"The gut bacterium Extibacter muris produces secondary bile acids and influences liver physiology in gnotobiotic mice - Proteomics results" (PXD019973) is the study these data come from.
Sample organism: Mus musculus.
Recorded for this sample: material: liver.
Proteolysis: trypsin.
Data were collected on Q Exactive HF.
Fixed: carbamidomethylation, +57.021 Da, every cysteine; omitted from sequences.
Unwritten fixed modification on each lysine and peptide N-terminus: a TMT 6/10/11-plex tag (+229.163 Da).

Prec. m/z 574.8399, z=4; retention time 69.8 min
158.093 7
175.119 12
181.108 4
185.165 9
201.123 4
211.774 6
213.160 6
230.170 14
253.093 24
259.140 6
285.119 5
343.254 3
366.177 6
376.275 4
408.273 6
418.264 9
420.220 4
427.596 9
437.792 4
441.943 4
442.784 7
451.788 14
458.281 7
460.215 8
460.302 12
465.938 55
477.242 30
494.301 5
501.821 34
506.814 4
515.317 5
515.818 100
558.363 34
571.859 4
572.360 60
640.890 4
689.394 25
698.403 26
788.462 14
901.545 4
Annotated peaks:
- y1, 175.119
- y4, 420.220
- y5, 477.242
- y7, 689.394
- y8, 788.462
- y9, 901.545
- b1, 343.254
- b2, 458.281
- b3^2+, 408.273
- b4^2+, 451.788
- b5^2+, 515.818
- b6^2+, 572.360
- b7^2+, 640.890
- b7^3+, 427.596
- b8^2+, 698.403
- b8^3+, 465.938
- y1-NH3, 158.093
- y2-NH3, 259.140
- y5-NH3, 460.215
- b4-H2O^2+, 442.784
- b5-H2O^2+, 506.814
- int. IV-CO, 185.165
- int. IV, 213.160
- int. HD, 253.093
- int. IHD, 366.177
- cleaved tag, 230.170
Peptide call: LDKSQIHDIVLVGGSTR
Assignment confidence: 99%
Modified residues: only the fixed ones; Calculated mass: 2295.3316 Da; Error: -0.5 ppm; Matched intensity: 78%; Bond coverage: 13 of 16; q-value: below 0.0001; Protein match: Heat shock cognate 71 kDa protein (Hspa8, P63017); Position in protein: 326-342; Organism: Mus musculus; Order taken from the database: L11-V12, G14-T16